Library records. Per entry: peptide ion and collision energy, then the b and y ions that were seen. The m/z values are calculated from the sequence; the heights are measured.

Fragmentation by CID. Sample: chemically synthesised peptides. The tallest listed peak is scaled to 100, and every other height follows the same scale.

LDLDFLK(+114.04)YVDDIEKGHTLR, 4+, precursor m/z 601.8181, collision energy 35
229.118: 5 = b2; 342.202: 4 = b3; 356.217: 4 = y6^2+; 356.865: 3 = y9^3+; 389.251: 3 = y3;
395.207: 1 = y10^3+; 420.738: 1 = y7^2+; 428.230: 3 = y11^3+; 457.229: 3 = b4; 477.280: 5 = y8^2+;
480.263: 4 = b7^2+; 482.584: 4 = y12^3+; 526.310: 4 = y4; 534.793: 16 = y9^2+; 561.795: 3 = b8^2+;
563.297: 17 = y13^3+; 583.331: 26 = y5; 592.307: 35 = y10^2+; 607.980: 1 = b14^3+; 611.329: 1 = b9^2+;
626.988: 1 = b15^3+; 641.841: 21 = y11^2+; 650.014: 20 = y15^3+; 668.843: 2 = b10^2+; 672.674: 2 = b16^3+;
688.357: 30 = y16^3+; 711.426: 2 = y6; 717.382: 7 = b6; 723.373: 34 = y12^2+; 726.356: 100 = b11^2+;
744.051: 2 = b18^3+; 764.394: 55 = y18^3+; 782.898: 2 = b12^2+; 844.442: 9 = y13^2+; 847.420: 2 = b13^2+;
900.984: 2 = y14^2+; 959.520: 3 = b7; 1032.031: 1 = y16^2+; 1122.583: 1 = b8

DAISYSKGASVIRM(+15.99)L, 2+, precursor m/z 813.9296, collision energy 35
279.137: 1 = y2; 300.155: 7 = b3; 383.193: 4 = b7^2+; 387.187: 5 = b4; 435.238: 13 = y3;
495.792: 13 = y9^2+; 539.308: 5 = y10^2+; 540.272: 2 = b11^2+; 548.323: 14 = y4; 550.251: 8 = b5;
596.814: 17 = b12^2+; 620.840: 16 = y11^2+; 637.283: 12 = b6; 647.391: 11 = y5; 664.356: 61 = y12^2+;
674.865: 22 = b13^2+; 720.898: 22 = y13^2+; 734.423: 29 = y6; 748.382: 15 = b14^2+; 756.416: 52 = y14^2+;
765.378: 5 = b7; 805.460: 18 = y7; 822.399: 6 = b8; 862.482: 100 = y8; 893.436: 18 = b9;
980.468: 4 = b10; 990.576: 27 = y9; 1077.609: 45 = y10; 1079.537: 7 = b11; 1192.621: 6 = b12;
1240.672: 12 = y11; 1327.704: 17 = y12; 1348.722: 3 = b13

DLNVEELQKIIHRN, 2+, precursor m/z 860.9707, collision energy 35
289.162: 12 = y2; 343.161: 18 = b3; 426.221: 51 = y3; 442.230: 14 = b4; 454.775: 5 = y7^2+;
511.317: 3 = y8^2+; 535.280: 3 = b9^2+; 539.305: 100 = y4; 571.272: 9 = b5; 575.838: 13 = y9^2+;
591.822: 3 = b10^2+; 640.359: 13 = y10^2+; 648.364: 12 = b11^2+; 652.389: 71 = y5; 689.894: 22 = y11^2+;
700.315: 20 = b6; 716.893: 8 = b12^2+; 746.915: 46 = y12^2+; 780.484: 64 = y6; 794.944: 88 = b13^2+;
803.457: 89 = y13^2+; 813.399: 28 = b7

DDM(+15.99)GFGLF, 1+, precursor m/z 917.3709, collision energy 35
435.118: 1 = b4; 483.260: 2 = y4; 540.282: 3 = y5; 582.186: 18 = b5; 639.208: 9 = b6;
687.317: 5 = y6; 752.292: 100 = b7

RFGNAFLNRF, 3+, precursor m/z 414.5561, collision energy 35
166.086: 10 = y1; 238.124: 2 = b4^2+; 273.643: 11 = b5^2+; 275.161: 15 = y4^2+; 322.187: 3 = y2;
347.177: 44 = b6^2+; 348.695: 31 = y5^2+; 384.214: 4 = y6^2+; 403.719: 36 = b7^2+; 436.230: 49 = y3;
475.241: 10 = b4; 538.791: 18 = b9^2+; 546.278: 69 = b5; 549.314: 100 = y4; 693.347: 15 = b6;
696.383: 9 = y5